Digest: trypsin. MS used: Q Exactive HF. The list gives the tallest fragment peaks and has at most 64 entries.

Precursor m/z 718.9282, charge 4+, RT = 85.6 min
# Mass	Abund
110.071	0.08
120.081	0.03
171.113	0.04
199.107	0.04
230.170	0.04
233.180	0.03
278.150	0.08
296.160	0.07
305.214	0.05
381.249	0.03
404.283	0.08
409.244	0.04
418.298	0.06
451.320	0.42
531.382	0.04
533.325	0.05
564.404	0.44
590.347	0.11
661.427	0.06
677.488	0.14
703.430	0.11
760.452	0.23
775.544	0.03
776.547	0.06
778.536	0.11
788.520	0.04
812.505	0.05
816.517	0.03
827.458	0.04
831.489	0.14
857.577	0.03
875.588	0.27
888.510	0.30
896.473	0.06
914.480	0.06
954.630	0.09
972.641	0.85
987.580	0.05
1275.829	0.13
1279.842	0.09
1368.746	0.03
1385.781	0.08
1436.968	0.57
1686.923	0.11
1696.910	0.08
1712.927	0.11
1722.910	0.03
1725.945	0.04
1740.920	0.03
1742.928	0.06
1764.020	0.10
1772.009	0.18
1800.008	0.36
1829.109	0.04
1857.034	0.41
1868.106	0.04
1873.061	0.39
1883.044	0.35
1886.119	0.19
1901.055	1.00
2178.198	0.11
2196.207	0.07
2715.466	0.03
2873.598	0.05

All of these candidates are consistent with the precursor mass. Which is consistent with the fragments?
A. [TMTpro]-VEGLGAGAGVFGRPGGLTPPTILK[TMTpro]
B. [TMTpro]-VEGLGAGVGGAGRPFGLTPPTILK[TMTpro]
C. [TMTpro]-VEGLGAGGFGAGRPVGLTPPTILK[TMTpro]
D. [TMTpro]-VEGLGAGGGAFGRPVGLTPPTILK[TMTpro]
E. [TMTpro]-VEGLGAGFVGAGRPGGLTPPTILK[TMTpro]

Answer: B
Looking at matched b and y ions, we get 17 for A, 21 for B, 17 for C, 17 for D and 17 for E.

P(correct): 99%
Labelled peaks: 1901.06 [b18] | 972.64 [y6] | 564.40 [y2] | 451.32 [y1] | 1873.06 [a18] | 1800.01 [b17] | 1883.04 [b18-H2O] | 888.51 [b7] | 875.59 [y5] | 760.45 [b5] | 1886.12 [y16] | 1772.01 [a17] | 677.49 [y3] | 831.49 [b6] | 703.43 [b4] | 778.54 [y4] | 1686.92 [b16] | 2178.20 [b21-H2O] | 590.35 [b3] | 954.63 [y6-H2O] | 1385.78 [b13] | 404.28 [b1] | 278.15 [internal TPP-H2O] | 2196.21 [b21] | 296.16 [internal TPP] | 987.58 [b8] | 305.21 [tag ion] | 533.33 [b2] | 1868.11 [y16-H2O] | 1829.11 [y15] | 409.24 [internal LTPP] | 171.11 [internal GL] | 199.11 [internal TP] | 1368.75 [b13-NH3] | 857.58 [y5-H2O] | 120.08 [immonium F]